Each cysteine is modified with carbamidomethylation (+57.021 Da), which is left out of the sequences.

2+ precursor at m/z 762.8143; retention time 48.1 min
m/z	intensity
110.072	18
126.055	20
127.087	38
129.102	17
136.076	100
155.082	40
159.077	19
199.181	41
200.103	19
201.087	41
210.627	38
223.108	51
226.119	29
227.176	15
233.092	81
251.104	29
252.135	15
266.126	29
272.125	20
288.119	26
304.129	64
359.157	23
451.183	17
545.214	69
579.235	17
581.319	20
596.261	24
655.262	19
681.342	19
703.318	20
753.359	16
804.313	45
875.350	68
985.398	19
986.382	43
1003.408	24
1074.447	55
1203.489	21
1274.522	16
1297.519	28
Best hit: YSAEAQAMQHQCT
Confidence: 0.99
Alternative assignments: none in contention
Mods: only the fixed ones; Formula: C61H93N19O23S2; Share of listed intensity explained: 70%; Bond coverage: 7 of 12; Species: Homo sapiens; Measured neutral mass: 1523.614 Da; Order taken from the database: Y1-S2, M8-Q9, H10-T13
Peak labels:
110.072,imm. H
136.076,imm. Y
159.077,int(SA)
200.103,int(AQ)
201.087,int(AE)
223.108,a2
233.092,b2-H2O
251.104,b2
266.126,int(QH)
272.125,int(AEA)
288.119,int(SAE)
304.129,b3-H2O
359.157,int(SAEA)
451.183,b4
545.214,y4
655.262,y5-H2O
804.313,y6
875.350,y7
985.398,y8-H2O
986.382,y8-NH3
1003.408,y8
1074.447,y9
1203.489,y10
1274.522,y11

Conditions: The sample was sourced from Homo sapiens. Experimental condition: material: stimulated saliva; extract: LysC and trypsin digest; method: nano-LC C18 reversed phase, Q Exactive HF, top12 DDA HCD. Fragmentation by HCD.